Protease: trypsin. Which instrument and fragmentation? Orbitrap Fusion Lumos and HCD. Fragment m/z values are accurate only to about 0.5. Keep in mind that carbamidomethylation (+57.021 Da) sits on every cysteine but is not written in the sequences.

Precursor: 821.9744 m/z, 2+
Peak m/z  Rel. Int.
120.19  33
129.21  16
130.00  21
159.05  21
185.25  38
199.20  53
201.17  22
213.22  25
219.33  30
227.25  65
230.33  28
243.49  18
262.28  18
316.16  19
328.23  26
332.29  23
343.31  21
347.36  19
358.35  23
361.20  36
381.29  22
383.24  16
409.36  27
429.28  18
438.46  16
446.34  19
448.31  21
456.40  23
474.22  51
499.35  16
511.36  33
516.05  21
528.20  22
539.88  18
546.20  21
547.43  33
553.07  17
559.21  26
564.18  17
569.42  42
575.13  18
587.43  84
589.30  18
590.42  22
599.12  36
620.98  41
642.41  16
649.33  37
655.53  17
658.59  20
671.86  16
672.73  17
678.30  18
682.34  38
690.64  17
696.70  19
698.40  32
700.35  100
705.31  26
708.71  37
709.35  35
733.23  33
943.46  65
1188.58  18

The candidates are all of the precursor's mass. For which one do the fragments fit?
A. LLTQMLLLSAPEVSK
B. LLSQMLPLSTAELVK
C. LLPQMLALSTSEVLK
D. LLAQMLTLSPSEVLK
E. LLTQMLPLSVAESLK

It is E, LLTQMLPLSVAESLK. b and y ions with a match: 9 for A, 3 for B, 6 for C, 4 for D and 11 for E.

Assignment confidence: 0.99
Fragment matches: y3 347.36; y5 547.43; y7 733.23; y9 943.46; y12 2+ 658.59; y13 2+ 709.35; b2 227.25; b3 328.23; b4 456.40; b5 587.43; b6 700.35; y1-H2O 129.21; y1-NH3 130.00; b4-H2O 438.46; b5-H2O 569.42; b6-H2O 682.34; a2 199.20; a5 559.21